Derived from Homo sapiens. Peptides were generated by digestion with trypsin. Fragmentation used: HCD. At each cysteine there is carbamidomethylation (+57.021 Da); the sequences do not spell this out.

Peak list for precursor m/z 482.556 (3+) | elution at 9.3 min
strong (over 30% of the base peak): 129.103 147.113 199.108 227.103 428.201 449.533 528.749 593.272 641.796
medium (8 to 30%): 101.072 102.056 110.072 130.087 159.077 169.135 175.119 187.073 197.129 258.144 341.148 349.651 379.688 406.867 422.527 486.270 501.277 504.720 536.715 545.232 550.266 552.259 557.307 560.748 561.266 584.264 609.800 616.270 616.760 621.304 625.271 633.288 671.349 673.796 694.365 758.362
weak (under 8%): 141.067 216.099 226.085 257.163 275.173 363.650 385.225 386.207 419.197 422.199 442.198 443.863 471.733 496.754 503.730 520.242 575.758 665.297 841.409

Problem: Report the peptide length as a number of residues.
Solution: The peptide is 12 residues long.

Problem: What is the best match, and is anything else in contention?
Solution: VPENTM(+15.99)HAM(+15.99)QQK, probability 99%

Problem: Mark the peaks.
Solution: {"imm. Q": 101.072, "imm. E": 102.056, "imm. H": 110.072, "y1-H2O": 129.103, "y1-NH3": 130.087, "y1": 147.113, "a2": 169.135, "b2": 197.129, "y2-H2O": 257.163, "y2-NH3": 258.144, "y2": 275.173, "internal-PEN": 341.148, "y6++": 379.688, "y3-NH3": 386.207, "internal-PENT": 442.198, "y11+++": 449.533, "y4-CH4SO": 486.270, "y8++": 503.730, "y9-CH4SO++": 528.749, "y4": 550.266, "y5-CH4SO": 557.307, "y9++": 560.748, "y10-CH4SO++": 593.272, "y10-H2O++": 616.270, "y10-NH3++": 616.760, "y5": 621.304, "y10++": 625.271, "y11-CH4SO++": 641.796, "y11++": 673.796, "y6-CH4SO": 694.365, "y6": 758.362}